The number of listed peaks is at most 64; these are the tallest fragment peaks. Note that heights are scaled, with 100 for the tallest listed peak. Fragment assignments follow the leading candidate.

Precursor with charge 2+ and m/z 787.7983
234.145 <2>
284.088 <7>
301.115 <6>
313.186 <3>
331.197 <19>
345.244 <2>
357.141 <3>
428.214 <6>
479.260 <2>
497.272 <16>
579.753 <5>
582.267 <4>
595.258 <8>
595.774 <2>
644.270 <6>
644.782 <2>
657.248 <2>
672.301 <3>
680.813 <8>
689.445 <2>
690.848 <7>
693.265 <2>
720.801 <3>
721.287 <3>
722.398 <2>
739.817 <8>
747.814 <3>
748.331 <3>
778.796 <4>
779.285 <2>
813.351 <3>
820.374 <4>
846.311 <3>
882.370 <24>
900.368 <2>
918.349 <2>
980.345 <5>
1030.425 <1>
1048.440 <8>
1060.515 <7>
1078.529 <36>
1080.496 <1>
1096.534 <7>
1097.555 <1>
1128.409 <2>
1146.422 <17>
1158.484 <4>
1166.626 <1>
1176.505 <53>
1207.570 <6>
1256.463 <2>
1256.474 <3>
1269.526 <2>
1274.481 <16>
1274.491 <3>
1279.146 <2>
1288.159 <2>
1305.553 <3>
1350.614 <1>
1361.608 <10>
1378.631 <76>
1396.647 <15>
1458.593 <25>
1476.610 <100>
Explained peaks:
m/z 234.15: y2
m/z 284.09: b3-NH3
m/z 301.12: b3
m/z 313.19: y3-H2O
m/z 331.20: y3
m/z 357.14: PGSD internal
m/z 497.27: y5-H3PO4
m/z 657.25: b7
m/z 693.27: y12-H2O++
m/z 778.80: precursor-H2O++
m/z 779.29: precursor-NH3++
m/z 813.35: b8
m/z 820.37: y7-H3PO4
m/z 882.37: b9-H3PO4
m/z 918.35: y7
m/z 980.35: b9
m/z 1146.42: b11-H3PO4
m/z 1176.51: y11-H3PO4
m/z 1256.47: y11-H2O
m/z 1274.48: y11
m/z 1305.55: y12-H3PO4
Proposed sequence: GNEPGSDRS(ph)PS(ph)PSK [99%]
Precursor error: +0.6 ppm; Matched intensity: 33%; Bond coverage: 6 of 13; Protein: Regulation of nuclear pre-mRNA domain-containing protein 2 (RPRD2, Q5VT52); Species: Homo sapiens; Order not shown by the fragments: G1-E3, P4-D7, P10-S11, S13-K14

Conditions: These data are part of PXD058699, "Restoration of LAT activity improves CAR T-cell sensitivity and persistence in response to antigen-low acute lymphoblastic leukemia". The specimen is from Homo sapiens. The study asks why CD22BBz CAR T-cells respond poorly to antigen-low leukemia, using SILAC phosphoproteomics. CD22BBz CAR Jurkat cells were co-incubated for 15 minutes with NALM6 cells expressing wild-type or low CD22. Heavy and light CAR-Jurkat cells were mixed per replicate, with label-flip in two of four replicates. Proteolysis: trypsin. Note that the instrument was Q Exactive HF-X. Note that fragments of known charge are reported as if singly charged.